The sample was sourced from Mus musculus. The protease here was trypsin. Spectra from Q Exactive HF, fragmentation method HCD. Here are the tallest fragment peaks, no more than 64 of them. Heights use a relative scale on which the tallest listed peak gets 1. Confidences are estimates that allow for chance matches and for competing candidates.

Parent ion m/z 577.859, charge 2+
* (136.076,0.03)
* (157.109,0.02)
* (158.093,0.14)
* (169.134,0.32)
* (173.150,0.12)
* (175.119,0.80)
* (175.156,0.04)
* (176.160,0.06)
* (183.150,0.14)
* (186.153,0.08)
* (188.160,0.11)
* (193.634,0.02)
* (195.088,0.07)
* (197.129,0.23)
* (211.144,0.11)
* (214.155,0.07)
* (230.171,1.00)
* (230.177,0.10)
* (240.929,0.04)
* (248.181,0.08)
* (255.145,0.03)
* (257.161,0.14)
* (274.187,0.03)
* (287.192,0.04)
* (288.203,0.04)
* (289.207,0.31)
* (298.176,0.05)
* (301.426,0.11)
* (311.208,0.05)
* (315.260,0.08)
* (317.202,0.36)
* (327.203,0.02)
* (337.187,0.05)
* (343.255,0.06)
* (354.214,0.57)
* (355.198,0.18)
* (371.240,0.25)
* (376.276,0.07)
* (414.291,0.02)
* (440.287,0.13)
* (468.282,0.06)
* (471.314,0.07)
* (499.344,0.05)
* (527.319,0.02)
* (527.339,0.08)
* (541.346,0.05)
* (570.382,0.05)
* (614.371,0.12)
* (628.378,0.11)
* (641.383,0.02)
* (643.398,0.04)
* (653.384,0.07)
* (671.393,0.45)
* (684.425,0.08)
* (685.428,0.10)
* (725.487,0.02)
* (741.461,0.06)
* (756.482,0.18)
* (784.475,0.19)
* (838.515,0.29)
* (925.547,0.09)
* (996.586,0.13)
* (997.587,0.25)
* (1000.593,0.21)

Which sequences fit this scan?
(+229.16)-SPLSGIPVR
Estimated confidence: 99%
Next best: -

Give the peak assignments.
230.171 whole tag
175.119 y1
354.214 y3-NH3
671.393 b5
317.202 b1
169.134 PV-CO internal
289.207 a1
838.515 y8
371.240 y3
197.129 PV internal
784.475 b6
756.482 a6
355.198 PLSG internal
257.161 y2-NH3
183.150 PL-CO internal
158.093 y1-NH3
614.371 b4
211.144 PL internal
628.378 y6
527.339 b3
653.384 b5-H2O
468.282 PLSGI internal
741.461 y7
541.346 y5
298.176 PLS internal
499.344 a3
643.398 a5
274.187 y2
157.109 y1-H2O

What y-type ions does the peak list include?
y1, y2, y3, y5, y6, y7 and y8.

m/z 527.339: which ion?
The ion observed at m/z 527.339 is b3. It represents the first 3 residues (SPL), charge 1+.